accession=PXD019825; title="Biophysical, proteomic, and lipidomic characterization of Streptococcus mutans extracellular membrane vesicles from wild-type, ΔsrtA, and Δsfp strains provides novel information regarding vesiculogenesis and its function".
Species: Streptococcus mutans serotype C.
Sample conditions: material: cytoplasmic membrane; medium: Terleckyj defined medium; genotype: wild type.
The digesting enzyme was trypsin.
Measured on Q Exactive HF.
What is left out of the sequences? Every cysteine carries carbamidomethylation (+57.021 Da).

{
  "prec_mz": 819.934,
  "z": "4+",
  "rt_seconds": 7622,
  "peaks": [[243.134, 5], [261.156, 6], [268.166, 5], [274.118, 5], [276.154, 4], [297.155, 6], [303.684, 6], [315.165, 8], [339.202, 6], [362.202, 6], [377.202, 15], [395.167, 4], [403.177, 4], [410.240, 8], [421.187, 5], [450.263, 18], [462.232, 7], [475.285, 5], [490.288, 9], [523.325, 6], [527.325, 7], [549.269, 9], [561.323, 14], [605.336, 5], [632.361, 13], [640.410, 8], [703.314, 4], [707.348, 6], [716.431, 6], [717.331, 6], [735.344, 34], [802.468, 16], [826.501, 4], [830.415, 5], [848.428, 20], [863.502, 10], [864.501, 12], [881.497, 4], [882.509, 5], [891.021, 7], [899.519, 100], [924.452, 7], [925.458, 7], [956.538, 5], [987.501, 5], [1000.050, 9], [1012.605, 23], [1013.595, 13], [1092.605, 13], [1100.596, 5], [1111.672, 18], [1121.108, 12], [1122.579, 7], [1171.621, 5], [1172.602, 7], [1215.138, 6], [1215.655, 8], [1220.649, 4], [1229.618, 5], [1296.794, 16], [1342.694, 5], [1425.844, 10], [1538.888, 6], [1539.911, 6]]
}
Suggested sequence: ADKFSWISTGGGASMELLEGKVLPGLAALTEK (secure, 99%)
Elemental formula: C147H238N36O46S
Theoretical neutral mass: 3275.7112 Da
Share of listed intensity explained: 75%
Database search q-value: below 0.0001
Protein: Phosphoglycerate kinase (pgk, Q8DVV2)
Residues: 367-398
Organism: Streptococcus mutans
Measured neutral mass: 3275.707 Da
Peak annotations: internal-EL (243.134); internal-LPG (268.166); internal-SW (274.118); y2 (276.154); b3-H2O (297.155); b3 (315.165); internal-PGLA (339.202); y3 (377.202); internal-FSW-H2O (403.177); internal-PGLAA (410.240); internal-FSW (421.187); y9^2+ (450.263); b4 (462.232); y4 (490.288); internal-PGLAAL (523.325); b5 (549.269); y5 (561.323); y6 (632.361); a6 (707.348); b6-H2O (717.331); b6 (735.344); y8 (802.468); y16^2+ (826.501); b7-H2O (830.415); b7 (848.428); y9-H2O (881.497); y17^2+ (891.021); y9 (899.519); y18^2+ (956.538); y19^2+ (1000.050); y10 (1012.605); y22^2+ (1092.605); y11 (1111.672); y23^2+ (1121.108); y24^2+ (1171.621); y25^2+ (1215.138); b24-NH3^2+ (1229.618); y13 (1296.794); y14 (1425.844); y15 (1538.888)